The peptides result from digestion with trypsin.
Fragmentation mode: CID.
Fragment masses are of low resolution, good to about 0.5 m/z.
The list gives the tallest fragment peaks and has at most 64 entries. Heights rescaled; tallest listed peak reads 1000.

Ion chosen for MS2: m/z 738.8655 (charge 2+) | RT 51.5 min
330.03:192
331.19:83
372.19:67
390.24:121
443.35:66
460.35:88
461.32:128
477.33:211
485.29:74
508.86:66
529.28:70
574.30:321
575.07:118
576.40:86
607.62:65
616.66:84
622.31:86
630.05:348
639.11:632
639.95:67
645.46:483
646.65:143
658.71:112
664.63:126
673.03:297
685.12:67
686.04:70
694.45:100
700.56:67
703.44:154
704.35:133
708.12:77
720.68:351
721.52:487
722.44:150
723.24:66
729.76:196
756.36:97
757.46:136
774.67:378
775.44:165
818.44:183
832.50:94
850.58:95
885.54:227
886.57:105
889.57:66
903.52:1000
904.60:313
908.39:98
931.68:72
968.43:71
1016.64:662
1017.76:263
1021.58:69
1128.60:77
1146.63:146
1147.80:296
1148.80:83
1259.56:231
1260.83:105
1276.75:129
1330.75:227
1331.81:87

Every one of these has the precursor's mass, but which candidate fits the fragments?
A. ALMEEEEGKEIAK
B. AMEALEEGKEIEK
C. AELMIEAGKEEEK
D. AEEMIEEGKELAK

D, i.e. AEEMIEEGKELAK.

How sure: 0.99
Matched peaks: 460.35 is y4; 645.46 is y6 +GK; 774.67 is y7 +E; 903.52 is y8 +E; 1016.64 is y9 +I; 508.86 is y9^2; 1147.80 is y10 +M; 1276.75 is y11 +E; 639.11 is y11^2; 330.03 is b3 +AEE; 461.32 is b4 +M; 574.30 is b5 +I; 703.44 is b6 +E; 832.50 is b7 +E; 889.57 is b8 +G; 1146.63 is b10 +KE; 1259.56 is b11 +L; 1330.75 is b12 +A; 757.46 is y7-17; 885.54 is y8-18; 1128.60 is b10-18; 729.76 is precursor-18^2; 646.65 is y6+i; 886.57 is y8-18+i; 904.60 is y8+i; 1017.76 is y9+i; 1148.80 is y10+i; 1331.81 is b12+i